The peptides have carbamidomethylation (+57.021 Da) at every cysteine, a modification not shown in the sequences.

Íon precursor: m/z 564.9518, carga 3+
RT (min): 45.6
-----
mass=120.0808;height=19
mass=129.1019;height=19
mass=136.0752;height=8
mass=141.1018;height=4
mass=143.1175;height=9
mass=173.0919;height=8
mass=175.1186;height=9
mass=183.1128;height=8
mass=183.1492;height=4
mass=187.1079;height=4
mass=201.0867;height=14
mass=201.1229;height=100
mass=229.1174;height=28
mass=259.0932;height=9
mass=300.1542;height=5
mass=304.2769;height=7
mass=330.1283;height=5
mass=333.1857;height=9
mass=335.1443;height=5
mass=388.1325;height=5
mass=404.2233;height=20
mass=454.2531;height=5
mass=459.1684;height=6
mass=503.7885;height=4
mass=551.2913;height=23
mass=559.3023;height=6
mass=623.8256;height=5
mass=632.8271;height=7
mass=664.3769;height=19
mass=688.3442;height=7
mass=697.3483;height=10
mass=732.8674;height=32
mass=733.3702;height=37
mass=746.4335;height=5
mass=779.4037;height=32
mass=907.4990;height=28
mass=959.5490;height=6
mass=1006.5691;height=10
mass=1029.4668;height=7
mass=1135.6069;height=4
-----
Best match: DLAEEEVKDLFASAR, 99%
Molecular formula: C73H117N19O27 | Calculated mass: 1691.8366 Da | Precursor mass error: -1.8 ppm | Matched intensity: 86% | Cleavages seen: 12 of 14 | From protein: Diadenosine tetraphosphatase family protein (TGGT1_320120, A0A125YWX1) | Protein's organism: Toxoplasma gondii
Identified fragments: [(120.0808, "F immonium"), (173.0919, "int. AE-CO"), (175.1186, "y1"), (201.0867, "int. AE"), (201.1229, "a2"), (229.1174, "b2"), (259.0932, "int. EE"), (300.1542, "b3"), (330.1283, "int. AEE"), (333.1857, "y3"), (388.1325, "int. EEE"), (404.2233, "y4"), (454.2531, "y8²⁺"), (459.1684, "int. AEEE"), (503.7885, "y9²⁺"), (551.2913, "y5"), (559.3023, "y10-H2O²⁺"), (623.8256, "y11-H2O²⁺"), (632.8271, "y11²⁺"), (664.3769, "y6"), (688.3442, "y12-H2O²⁺"), (697.3483, "y12²⁺"), (732.8674, "y13²⁺"), (733.3702, "y13²⁺ iso1"), (779.4037, "y7"), (907.4990, "y8"), (1006.5691, "y9"), (1029.4668, "b9"), (1135.6069, "y10")]

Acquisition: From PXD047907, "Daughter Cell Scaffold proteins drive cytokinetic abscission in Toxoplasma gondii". Taxonomy: Toxoplasma gondii GT1. Conditions of this sample: material: tachyzoites. The enzyme used for digestion was trypsin. Acquisition instrument: Q Exactive.